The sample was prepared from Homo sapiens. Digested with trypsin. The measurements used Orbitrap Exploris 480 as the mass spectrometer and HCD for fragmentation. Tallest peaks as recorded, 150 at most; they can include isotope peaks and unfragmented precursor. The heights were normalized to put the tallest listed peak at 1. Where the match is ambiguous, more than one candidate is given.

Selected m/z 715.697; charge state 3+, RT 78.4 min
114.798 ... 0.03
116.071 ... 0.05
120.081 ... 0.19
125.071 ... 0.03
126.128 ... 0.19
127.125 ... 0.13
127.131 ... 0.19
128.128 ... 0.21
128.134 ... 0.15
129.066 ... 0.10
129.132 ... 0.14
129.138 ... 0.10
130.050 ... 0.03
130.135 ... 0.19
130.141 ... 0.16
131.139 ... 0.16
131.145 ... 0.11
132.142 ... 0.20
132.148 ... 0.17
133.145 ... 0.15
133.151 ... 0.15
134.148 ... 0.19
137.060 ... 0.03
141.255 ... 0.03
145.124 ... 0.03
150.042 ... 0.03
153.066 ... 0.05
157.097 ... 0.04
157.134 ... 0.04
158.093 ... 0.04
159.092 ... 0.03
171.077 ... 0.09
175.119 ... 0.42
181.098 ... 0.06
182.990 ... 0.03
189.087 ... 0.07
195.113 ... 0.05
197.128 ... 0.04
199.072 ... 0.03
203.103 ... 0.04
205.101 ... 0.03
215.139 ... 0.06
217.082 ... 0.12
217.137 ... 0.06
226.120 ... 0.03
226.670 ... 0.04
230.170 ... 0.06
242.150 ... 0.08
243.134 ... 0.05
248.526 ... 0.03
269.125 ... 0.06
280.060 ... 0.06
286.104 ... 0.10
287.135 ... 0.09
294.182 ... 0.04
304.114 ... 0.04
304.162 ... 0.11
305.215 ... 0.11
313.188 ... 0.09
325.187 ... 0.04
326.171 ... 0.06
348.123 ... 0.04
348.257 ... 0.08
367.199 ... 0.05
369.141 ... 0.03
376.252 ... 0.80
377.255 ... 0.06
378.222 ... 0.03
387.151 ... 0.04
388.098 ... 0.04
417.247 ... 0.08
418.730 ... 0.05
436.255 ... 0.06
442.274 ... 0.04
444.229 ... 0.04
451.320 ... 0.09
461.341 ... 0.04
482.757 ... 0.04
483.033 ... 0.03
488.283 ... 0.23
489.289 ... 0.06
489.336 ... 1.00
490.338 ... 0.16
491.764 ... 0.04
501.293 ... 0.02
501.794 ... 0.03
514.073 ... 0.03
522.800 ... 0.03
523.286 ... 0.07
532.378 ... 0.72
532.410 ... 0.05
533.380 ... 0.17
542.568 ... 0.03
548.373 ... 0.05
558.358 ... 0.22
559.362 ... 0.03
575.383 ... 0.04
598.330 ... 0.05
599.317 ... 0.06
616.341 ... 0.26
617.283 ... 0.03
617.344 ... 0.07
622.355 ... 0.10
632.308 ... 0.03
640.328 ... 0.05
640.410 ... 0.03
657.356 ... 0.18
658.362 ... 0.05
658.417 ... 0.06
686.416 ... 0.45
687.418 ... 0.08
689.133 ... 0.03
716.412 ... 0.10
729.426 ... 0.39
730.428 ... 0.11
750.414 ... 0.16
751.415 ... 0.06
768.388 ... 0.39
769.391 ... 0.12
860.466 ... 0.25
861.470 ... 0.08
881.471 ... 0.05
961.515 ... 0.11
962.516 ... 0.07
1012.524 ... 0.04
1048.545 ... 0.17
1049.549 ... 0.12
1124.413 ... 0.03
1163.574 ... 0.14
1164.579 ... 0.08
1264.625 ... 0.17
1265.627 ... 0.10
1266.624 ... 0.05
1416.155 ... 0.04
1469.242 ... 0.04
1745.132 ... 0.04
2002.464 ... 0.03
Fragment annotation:
ion	m/z
y1	175.12
y10	1163.57
y11	1264.63
b1	376.25
b2	489.34
b5	881.47
y1-NH3	158.09
a1	348.26
a2	461.34
int. NTA-H2O	269.13
int. NTA	287.14
F immonium	120.08
cleaved tag	305.22
tag reporter	126.13
tag reporter	127.13
tag reporter	127.13
tag reporter	128.13
tag reporter	128.13
tag reporter	129.13
tag reporter	129.14
tag reporter	130.14
tag reporter	130.14
tag reporter	131.14
tag reporter	131.15
tag reporter	132.14
tag reporter	132.15
tag reporter	133.15
tag reporter	133.15
tag reporter	134.15
b1 isotope	377.26
b2 isotope	490.34
y10 isotope	1164.58
y11 isotope	1265.63
y11 2nd isotope	1266.62
Assignment: [TMTpro]-ALYDNTAESPQELSFR [90%]
PTMs: a TMTpro tag on the N-terminus | Monoisotopic mass: 2144.0711 Da | Intensity explained: 43% | Protein: Embryonal Fyn-associated substrate (EFS, O43281) | Protein's organism: Homo sapiens | Observed mass: 2144.069 Da